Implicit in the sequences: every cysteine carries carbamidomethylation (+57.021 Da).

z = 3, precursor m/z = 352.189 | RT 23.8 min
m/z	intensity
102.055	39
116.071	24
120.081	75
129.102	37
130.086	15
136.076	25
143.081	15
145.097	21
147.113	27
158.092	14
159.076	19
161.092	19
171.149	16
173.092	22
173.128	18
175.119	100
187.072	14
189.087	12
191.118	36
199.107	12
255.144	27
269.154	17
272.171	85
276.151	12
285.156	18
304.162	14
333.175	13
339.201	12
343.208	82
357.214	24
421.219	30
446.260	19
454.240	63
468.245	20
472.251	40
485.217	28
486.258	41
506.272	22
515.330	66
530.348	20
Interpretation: KLDEPEAPR [99%]
Calculated mass: 1053.5455 Da
Bond coverage: 6 of 8
Measured neutral mass: 1053.545 Da
Explained peaks: 175.119 [y1], 272.171 [y2], 343.208 [y3], 472.251 [y4], 285.156 [y5 2+], 357.214 [b3], 486.258 [b4], 158.092 [y1-NH3], 255.144 [y2-NH3], 454.240 [y4-H2O], 276.151 [y5-H2O 2+], 339.201 [b3-H2O], 468.245 [b4-H2O], 102.055 [imm. E]

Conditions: The sample material stems from Marchantia polymorpha. Experimental condition: run type: fraction series; material: thallus with rhizoids; pooled conditions: Tak-1, Tak-2, Mpfer-1, Mpmri-1; extract: strong cation exchange fractionation; fraction: SCX fraction 7. Protein cleavage by trypsin. Fragment spectra were generated by HCD and measured on Q Exactive Plus.